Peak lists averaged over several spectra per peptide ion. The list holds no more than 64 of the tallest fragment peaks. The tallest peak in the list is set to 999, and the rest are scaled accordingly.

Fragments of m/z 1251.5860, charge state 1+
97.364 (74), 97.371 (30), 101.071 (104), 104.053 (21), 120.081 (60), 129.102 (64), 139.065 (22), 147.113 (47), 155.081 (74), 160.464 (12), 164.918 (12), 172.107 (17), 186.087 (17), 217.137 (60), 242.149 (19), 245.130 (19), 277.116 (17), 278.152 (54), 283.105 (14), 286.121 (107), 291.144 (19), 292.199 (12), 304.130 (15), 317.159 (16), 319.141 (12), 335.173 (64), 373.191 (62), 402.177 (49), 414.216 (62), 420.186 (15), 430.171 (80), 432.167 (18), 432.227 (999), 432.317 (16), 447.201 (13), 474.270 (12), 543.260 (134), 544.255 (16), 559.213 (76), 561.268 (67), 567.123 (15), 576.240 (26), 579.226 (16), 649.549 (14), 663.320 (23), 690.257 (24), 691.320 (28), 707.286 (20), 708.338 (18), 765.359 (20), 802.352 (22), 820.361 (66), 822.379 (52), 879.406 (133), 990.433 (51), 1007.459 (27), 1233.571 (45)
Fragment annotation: 147.113 -> y1+ | 278.152 -> y2+ | 335.173 -> y3+ | 432.227 -> y4+ | 561.268 -> y5+ | 708.338 -> y6+ | 765.359 -> y7+ | 822.379 -> y8+ | 879.406 -> y9+ | 1007.459 -> y10+ | 245.130 -> b2+ | 373.191 -> b3+ | 544.255 -> b6+ | 691.320 -> b7+ | 820.361 -> b8+ | 129.102 -> y1-H2O+ | 317.159 -> y3-H2O+ | 414.216 -> y4-H2O+ | 990.433 -> y10-NH3+ | 802.352 -> b8-H2O+ | 217.137 -> a2+ | 663.320 -> a7+ | 1233.571 -> precursor-H2O+ | 155.081 -> internal PG | 186.087 -> internal QG | 242.149 -> internal IQ | 277.116 -> internal FE | 286.121 -> internal PGM | 319.141 -> internal GGGF | 101.071 -> imm(Q) | 104.053 -> imm(M) | 120.081 -> imm(F)
Peptide: MIQGGGFEPGMK (confident, 99%)
Modifications: none | Calculated monoisotopic mass: 1250.5788 Da | Share of listed intensity explained: 76% | Source protein: Peptidyl-prolyl cis-trans isomerase B (ppiB, P23869) | Position in protein: 49-60 | Organism: Escherichia coli | Order taken from the database: M1-I2

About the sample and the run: Sample origin: Escherichia coli. Tandem mass spectra were obtained by HCD.